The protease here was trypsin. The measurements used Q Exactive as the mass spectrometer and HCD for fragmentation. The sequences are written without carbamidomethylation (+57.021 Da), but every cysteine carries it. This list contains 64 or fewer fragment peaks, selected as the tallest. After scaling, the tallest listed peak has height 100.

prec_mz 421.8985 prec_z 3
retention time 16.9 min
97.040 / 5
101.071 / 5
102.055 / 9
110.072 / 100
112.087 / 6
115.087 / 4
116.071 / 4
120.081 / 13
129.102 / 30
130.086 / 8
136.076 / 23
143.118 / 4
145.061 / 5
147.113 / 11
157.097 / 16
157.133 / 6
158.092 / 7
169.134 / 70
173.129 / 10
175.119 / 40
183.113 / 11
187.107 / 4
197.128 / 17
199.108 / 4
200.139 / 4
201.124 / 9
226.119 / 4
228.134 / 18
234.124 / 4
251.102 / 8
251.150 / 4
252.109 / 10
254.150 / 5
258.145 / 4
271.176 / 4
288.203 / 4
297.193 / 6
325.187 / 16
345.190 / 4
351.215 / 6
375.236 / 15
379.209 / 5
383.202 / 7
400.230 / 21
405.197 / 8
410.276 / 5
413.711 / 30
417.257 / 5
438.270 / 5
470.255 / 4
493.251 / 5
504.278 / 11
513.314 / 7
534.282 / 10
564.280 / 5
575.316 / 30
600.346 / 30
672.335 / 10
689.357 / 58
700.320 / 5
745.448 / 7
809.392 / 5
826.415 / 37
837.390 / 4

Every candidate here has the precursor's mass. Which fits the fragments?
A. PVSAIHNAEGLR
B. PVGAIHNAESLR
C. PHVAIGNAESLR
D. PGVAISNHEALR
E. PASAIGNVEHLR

Answer: B
The number of matched b and y ions is 4 for A, 15 for B, 7 for C, 8 for D and 2 for E.

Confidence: 0.99
Ions assigned: imm(E) (102.055), imm(H) (110.072), imm(R-NH3) (112.087), internal VG-CO (129.102), internal VG (157.097), y(1)-NH3 (158.092), a(2) (169.134), internal SL-CO (173.129), y(1) (175.119), internal SL-H2O (183.113), b(2) (197.128), internal SL (201.124), internal VGA (228.134), internal IH (251.150), internal HN (252.109), b(3) (254.150), y(2)-NH3 (271.176), y(2) (288.203), a(4) (297.193), b(4) (325.187), b(7)++ (345.190), y(3) (375.236), internal GAIH (379.209), y(7)-NH3++ (405.197), a(5) (410.276), y(7)++ (413.711), b(5) (438.270), y(8)++ (470.255), y(4) (504.278), y(10)++ (534.282), y(5) (575.316), y(6) (689.357), y(7)-NH3 (809.392), y(7) (826.415)